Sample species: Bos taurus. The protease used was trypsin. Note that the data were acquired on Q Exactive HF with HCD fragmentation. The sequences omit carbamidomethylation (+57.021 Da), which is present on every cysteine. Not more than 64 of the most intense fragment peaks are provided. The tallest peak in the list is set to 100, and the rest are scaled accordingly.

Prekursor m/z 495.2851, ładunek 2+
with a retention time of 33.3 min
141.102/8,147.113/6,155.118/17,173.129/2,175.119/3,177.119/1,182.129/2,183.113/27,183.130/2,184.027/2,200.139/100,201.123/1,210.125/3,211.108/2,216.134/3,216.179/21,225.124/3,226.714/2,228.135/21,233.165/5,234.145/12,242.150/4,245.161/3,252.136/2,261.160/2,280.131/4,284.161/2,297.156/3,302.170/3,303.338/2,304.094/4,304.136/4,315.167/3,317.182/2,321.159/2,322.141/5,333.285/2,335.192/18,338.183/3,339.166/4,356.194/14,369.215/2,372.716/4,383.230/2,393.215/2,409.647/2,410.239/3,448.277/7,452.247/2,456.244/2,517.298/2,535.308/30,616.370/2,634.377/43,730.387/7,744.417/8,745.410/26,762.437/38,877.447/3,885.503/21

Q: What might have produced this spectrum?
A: NLQVSLTSK (prob. 99%)

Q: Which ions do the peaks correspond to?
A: 147.113 [y1], 234.145 [y2], 335.192 [y3], 448.277 [y4], 535.308 [y5], 634.377 [y6], 762.437 [y7], 228.135 [b2], 356.194 [b3], 216.134 [y2-H2O], 317.182 [y3-H2O], 517.298 [y5-H2O], 616.370 [y6-H2O], 745.410 [y7-NH3], 372.716 [y7-H2O++], 210.125 [b2-H2O], 211.108 [b2-NH3], 338.183 [b3-H2O], 339.166 [b3-NH3], 200.139 [a2], 173.129 [internal SL-CO], 183.113 [internal SL-H2O], 201.123 [internal SL], 242.150 [internal LQ], 284.161 [internal SLT-H2O], 297.156 [internal QVS-H2O], 302.170 [internal SLT], 315.167 [internal QVS]

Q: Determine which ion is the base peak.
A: At m/z 200.139 the ion is a2, which denotes the first 2 residues (NL), charge 1+, minus CO.

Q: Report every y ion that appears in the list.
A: y1, y2, y3, y4, y5, y6 and y7.

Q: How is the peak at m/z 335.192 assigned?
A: m/z 335.192, ion y3, the last 3 residues (TSK), charge 1+.

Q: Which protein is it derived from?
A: Collagen alpha-3(VI) chain (COL6A3, E1BB91), residues 2440 to 2448.